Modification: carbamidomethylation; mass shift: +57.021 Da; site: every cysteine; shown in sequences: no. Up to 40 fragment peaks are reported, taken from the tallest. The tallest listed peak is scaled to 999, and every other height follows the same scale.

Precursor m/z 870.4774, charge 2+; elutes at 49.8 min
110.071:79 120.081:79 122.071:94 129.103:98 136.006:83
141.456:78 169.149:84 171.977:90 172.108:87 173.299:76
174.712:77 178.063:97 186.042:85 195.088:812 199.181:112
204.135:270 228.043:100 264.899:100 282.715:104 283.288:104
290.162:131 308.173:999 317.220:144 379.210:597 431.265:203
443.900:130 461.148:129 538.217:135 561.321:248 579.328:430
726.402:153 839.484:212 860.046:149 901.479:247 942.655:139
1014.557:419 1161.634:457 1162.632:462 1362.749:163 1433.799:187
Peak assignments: 204.135 [y2+ +GK], 317.220 [y3+ +L], 431.265 [y4+ +N], 901.479 [y8+], 1014.557 [y9+ +L], 1161.634 [y10+ +F], 195.088 [b2+ +GH], 308.173 [b3+ +L], 379.210 [b4+ +A], 579.328 [b6+ +SL], 726.402 [b7+ +F], 839.484 [b8+ +L], 129.103 [y1-H2O+], 290.162 [b3-H2O+], 561.321 [b6-H2O+], 110.071 [imm. H], 120.081 [imm. F], 1162.632 [y10+ M+1]
Leading candidate: GHLASLFLNENINLGK
Certainty: 0.99
Precursor mass error: +2.1 ppm
Bond coverage: 9 of 15
Species: Homo sapiens
Neutral mass: 1738.940 Da

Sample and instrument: Sample source (organism): Homo sapiens. The digesting enzyme was trypsin. Tandem mass spectra were obtained by HCD.